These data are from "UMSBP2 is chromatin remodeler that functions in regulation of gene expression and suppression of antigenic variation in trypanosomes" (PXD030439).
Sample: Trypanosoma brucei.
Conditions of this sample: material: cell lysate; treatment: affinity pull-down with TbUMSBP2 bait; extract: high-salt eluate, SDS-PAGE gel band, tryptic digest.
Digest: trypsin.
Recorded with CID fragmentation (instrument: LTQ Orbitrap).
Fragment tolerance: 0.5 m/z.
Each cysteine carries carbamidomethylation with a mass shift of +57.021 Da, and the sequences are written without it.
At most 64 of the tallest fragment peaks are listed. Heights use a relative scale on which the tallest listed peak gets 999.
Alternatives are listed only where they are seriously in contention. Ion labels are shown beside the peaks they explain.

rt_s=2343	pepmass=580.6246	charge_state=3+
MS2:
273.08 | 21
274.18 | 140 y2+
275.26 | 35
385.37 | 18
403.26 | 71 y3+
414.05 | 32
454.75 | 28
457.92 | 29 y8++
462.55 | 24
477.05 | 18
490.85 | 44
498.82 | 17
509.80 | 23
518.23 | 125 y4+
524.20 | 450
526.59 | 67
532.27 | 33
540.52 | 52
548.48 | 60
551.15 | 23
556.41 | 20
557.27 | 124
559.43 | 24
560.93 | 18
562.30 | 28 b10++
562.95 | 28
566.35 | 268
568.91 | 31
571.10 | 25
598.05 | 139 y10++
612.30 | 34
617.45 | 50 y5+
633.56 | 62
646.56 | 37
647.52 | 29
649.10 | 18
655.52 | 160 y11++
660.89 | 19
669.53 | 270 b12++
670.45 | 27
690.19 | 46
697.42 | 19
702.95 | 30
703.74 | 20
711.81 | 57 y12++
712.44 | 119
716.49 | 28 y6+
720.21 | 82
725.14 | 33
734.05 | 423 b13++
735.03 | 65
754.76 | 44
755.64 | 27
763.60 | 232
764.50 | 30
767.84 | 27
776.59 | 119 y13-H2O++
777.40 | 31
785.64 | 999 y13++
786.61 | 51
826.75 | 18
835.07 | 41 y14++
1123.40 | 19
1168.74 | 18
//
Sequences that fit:
1) AVFLDLEPTVVDEVR, carrying a calcium ion in place of two protons (+37.947 Da) at an undetermined site - 90%
Source protein: Tubulin alpha chain (TB927.1.2340, Q4GYY5)
Residues: 65-79
Taxon: Trypanosoma brucei
Neutral mass: 1738.852 Da